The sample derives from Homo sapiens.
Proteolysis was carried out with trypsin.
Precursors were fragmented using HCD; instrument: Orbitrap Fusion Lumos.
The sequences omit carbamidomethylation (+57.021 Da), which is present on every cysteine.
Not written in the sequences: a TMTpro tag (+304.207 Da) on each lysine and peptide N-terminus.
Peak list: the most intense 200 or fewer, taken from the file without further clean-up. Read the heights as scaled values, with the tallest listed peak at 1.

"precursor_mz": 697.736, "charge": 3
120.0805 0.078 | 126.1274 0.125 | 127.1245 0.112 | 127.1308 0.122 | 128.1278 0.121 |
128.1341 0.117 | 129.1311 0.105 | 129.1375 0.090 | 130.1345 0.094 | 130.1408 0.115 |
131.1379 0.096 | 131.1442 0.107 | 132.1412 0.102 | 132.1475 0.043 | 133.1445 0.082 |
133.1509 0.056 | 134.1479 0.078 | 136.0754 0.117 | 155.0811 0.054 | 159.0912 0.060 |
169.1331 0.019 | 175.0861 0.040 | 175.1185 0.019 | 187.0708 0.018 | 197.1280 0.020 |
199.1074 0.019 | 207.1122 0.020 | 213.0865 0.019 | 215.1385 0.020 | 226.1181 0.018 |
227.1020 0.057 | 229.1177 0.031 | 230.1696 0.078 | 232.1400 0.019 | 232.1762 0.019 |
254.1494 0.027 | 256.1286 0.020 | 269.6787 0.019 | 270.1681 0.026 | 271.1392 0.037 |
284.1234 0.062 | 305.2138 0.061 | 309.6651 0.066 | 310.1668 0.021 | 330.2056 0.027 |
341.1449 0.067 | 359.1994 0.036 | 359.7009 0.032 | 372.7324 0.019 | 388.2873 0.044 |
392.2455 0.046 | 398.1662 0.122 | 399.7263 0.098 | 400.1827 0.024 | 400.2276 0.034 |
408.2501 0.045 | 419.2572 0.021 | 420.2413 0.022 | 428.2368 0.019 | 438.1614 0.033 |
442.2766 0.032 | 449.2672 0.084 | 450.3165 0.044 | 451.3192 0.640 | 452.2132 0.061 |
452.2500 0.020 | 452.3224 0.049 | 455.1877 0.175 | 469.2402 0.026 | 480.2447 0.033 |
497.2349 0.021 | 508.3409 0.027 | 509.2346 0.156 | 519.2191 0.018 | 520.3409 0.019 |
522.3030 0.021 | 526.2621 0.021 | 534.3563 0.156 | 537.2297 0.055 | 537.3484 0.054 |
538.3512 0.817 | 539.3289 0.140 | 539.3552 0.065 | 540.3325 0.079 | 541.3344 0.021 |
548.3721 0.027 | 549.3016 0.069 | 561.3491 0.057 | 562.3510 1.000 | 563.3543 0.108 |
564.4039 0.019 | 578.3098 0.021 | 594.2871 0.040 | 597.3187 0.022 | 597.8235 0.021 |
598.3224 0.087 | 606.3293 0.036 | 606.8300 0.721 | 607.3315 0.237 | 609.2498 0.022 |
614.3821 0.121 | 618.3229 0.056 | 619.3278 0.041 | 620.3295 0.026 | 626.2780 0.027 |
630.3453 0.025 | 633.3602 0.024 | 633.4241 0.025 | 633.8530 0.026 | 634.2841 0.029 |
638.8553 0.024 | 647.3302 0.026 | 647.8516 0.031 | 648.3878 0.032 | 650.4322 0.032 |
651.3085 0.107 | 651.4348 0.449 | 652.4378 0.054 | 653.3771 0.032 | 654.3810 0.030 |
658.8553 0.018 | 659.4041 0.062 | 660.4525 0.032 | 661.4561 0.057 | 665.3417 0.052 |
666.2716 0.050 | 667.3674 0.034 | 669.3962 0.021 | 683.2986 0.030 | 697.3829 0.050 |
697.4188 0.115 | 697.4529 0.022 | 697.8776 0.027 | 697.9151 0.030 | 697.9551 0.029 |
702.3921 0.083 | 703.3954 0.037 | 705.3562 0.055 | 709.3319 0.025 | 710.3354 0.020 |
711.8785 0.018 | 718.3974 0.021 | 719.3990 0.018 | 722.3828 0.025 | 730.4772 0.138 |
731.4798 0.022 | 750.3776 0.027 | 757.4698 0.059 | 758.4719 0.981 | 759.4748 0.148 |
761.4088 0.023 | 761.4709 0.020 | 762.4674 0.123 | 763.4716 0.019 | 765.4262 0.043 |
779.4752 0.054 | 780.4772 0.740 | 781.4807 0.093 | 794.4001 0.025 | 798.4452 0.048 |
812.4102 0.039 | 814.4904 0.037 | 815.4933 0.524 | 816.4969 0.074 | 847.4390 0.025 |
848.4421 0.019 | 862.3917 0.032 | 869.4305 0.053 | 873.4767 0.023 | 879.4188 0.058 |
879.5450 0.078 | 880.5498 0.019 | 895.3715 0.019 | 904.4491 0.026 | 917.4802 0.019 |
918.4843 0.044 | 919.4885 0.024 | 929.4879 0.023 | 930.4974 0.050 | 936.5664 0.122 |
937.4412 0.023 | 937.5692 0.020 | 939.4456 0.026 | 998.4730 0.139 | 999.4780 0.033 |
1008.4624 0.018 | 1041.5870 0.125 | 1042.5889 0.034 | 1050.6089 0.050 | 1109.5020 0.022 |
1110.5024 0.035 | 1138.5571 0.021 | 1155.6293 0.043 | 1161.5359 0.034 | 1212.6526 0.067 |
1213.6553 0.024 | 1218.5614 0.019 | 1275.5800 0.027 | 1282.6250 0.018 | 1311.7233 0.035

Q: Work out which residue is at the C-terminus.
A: Lysine, i.e. K.

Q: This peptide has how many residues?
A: It contains 15 residues.

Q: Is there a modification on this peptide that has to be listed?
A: Nope.

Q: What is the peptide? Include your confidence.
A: {"SGLPVGPENGVELSK": 0.99}

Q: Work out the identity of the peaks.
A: [(126.13, "reporter"), (127.12, "reporter"), (127.13, "reporter"), (128.13, "reporter"), (128.13, "reporter"), (129.13, "reporter"), (129.14, "reporter"), (130.13, "reporter"), (130.14, "reporter"), (131.14, "reporter"), (131.14, "reporter"), (132.14, "reporter"), (132.15, "reporter"), (133.14, "reporter"), (133.15, "reporter"), (134.15, "reporter"), (155.08, "internal-GP"), (169.13, "internal-PV-CO"), (197.13, "internal-PV"), (199.11, "internal-PE-CO"), (227.10, "internal-PE"), (229.12, "internal-VE"), (254.15, "internal-PVG"), (269.68, "y2++"), (271.14, "internal-NGV"), (284.12, "internal-GPE"), (305.21, "intact tag"), (341.14, "internal-PEN"), (392.25, "b1"), (398.17, "internal-GPEN"), (400.18, "internal-ENGV"), (449.27, "b2"), (451.32, "y1"), (452.32, "y1 M+1"), (480.24, "internal-PVGPE"), (497.23, "internal-PENGV"), (520.34, "y2-H2O"), (534.36, "a3"), (538.35, "y2"), (539.36, "y2 M+1"), (562.35, "b3"), (563.35, "b3 M+1"), (594.29, "internal-PVGPEN"), (626.28, "internal-PENGVE"), (630.35, "y9-NH3++"), (633.42, "y3-H2O"), (638.86, "y9++"), (651.43, "y3"), (652.44, "y3 M+1"), (658.86, "y10-NH3++"), (659.40, "b4"), (667.37, "y10++"), (730.48, "a5"), (731.48, "a5 M+1"), (758.47, "b5"), (759.47, "b5 M+1"), (762.47, "y4-H2O"), (763.47, "y4-H2O M+1"), (765.43, "y12++"), (780.48, "y4"), (781.48, "y4 M+1"), (815.49, "b6"), (816.50, "b6 M+1"), (879.55, "y5"), (880.55, "y5 M+1"), (936.57, "y6"), (937.57, "y6 M+1"), (1041.59, "b8"), (1042.59, "b8 M+1"), (1050.61, "y7"), (1155.63, "b9"), (1212.65, "b10"), (1213.66, "b10 M+1"), (1311.72, "b11")]

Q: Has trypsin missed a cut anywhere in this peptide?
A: Count: 0.

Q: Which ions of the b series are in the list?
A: b1, b2, b3, b4, b5, b6, b8, b9, b10 and b11.

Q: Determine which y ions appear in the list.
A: y1, y2, y3, y4, y5, y6, y7, y9, y10 and y12.